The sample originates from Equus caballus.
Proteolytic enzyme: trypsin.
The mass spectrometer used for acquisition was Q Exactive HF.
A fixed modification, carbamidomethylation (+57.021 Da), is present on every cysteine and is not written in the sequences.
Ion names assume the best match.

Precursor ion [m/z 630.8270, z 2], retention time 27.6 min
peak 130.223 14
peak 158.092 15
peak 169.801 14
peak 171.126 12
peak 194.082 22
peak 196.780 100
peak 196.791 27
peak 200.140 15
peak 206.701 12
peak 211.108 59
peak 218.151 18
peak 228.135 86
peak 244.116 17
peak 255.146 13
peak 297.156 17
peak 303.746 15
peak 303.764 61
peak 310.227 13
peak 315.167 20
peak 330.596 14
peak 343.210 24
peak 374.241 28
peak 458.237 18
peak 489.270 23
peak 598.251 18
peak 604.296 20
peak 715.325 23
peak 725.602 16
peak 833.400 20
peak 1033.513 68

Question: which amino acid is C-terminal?
The residue is lysine (K).

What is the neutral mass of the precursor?
In daltons, 1259.639, from (m/z − 1.00728) × 2.

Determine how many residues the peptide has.
12 residues long.

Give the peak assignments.
228.135: b(2) | 1033.513: y(10) | 211.108: b(2)-NH3 | 374.241: y(4) | 715.325: y(7)-NH3 | 489.270: y(5) | 833.400: y(8) | 315.167: b(3) | 604.296: y(6) | 218.151: y(2) | 297.156: b(3)-H2O | 200.140: a(2)

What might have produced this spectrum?
VQSLTQDDGVAK
Probability: 99%